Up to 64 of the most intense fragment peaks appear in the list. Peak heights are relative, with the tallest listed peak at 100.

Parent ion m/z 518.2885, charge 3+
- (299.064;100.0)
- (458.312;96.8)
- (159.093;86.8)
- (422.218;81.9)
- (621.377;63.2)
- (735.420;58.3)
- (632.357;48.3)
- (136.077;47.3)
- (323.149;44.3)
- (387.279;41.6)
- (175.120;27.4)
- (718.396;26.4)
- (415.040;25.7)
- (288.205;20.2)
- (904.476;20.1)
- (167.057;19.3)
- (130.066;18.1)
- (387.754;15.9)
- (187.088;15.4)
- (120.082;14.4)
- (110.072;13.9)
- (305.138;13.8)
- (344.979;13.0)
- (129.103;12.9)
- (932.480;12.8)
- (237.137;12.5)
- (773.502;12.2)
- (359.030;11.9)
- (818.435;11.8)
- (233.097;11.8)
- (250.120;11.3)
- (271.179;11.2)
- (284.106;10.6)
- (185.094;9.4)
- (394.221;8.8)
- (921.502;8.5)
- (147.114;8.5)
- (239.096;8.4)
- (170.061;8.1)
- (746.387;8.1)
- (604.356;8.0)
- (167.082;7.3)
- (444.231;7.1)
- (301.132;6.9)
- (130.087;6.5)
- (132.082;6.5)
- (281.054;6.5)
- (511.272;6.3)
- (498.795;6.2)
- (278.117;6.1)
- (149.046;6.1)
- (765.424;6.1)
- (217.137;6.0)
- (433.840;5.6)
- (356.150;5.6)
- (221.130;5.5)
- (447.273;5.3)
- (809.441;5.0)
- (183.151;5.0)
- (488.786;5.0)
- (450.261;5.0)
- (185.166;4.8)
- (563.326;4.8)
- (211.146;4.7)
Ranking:
1. NAHVPLWNYAVLR	firm, 99%
Modified residues: none
Molecular formula: C73H109N21O17
Protein match: Vitamin K-dependent gamma-carboxylase (GGCX, P38435)
Protein's organism: Homo sapiens
Precursor neutral mass: 1551.844 Da
Fragment matches: 458.312 (y(4)+) | 159.093 (imm W) | 422.218 (b(4)+) | 621.377 (y(5)+) | 735.420 (y(6)+) | 632.357 (b(6)+) | 136.077 (imm Y) | 323.149 (b(3)+) | 387.279 (y(3)+) | 175.120 (y(1)+) | 718.396 (y(6)-NH3+) | 288.205 (y(2)+) | 904.476 (y(7)-NH3+) | 110.072 (imm H) | 305.138 (b(3)-H2O+) | 932.480 (b(8)+) | 237.137 (int. HV) | 818.435 (b(7)+) | 250.120 (int. NY-CO) | 271.179 (y(2)-NH3+) | 394.221 (a(4)+) | 921.502 (y(7)+) | 604.356 (y(5)-NH3+) | 301.132 (int. WN) | 511.272 (int. PLWN) | 278.117 (int. NY) | 447.273 (int. HVPL) | 183.151 (int. PL-CO) | 211.146 (int. PL)

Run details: Sample: Homo sapiens. Enzymatic digestion was performed using trypsin. Peptide fragmentation: HCD.